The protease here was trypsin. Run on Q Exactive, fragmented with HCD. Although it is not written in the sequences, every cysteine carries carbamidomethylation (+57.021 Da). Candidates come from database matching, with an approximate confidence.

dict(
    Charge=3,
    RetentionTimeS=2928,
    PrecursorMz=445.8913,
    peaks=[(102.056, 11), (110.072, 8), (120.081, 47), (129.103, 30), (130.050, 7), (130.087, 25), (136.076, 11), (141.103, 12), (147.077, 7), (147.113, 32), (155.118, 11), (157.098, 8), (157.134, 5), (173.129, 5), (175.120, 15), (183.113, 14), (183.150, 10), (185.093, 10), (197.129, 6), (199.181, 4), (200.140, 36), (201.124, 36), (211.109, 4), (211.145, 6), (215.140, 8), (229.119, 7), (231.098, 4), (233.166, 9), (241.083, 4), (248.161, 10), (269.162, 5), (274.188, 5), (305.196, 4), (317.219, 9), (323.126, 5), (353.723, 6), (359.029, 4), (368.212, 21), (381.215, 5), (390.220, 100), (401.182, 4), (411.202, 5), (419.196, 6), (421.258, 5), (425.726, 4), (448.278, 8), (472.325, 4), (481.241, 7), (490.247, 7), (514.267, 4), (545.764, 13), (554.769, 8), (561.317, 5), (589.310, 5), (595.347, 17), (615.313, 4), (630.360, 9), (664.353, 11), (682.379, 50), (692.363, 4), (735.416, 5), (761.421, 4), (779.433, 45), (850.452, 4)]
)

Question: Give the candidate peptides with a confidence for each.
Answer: NIEEDFRDGLK - 0.99

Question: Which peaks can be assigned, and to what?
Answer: 102.06 imm(E) | 120.08 imm(F) | 129.10 y1-H2O | 130.09 y1-NH3 | 147.11 y1 | 200.14 a2 | 211.11 b2-NH3 | 317.22 y3 | 368.21 y6++ | 425.73 y7++ | 481.24 y8-H2O++ | 490.25 y8++ | 545.76 y9-H2O++ | 554.77 y9++ | 735.42 y6

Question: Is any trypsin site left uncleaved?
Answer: The number of missed sites is 1: after R7.

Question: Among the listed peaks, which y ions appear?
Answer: y1, y3, y6, y7, y8 and y9.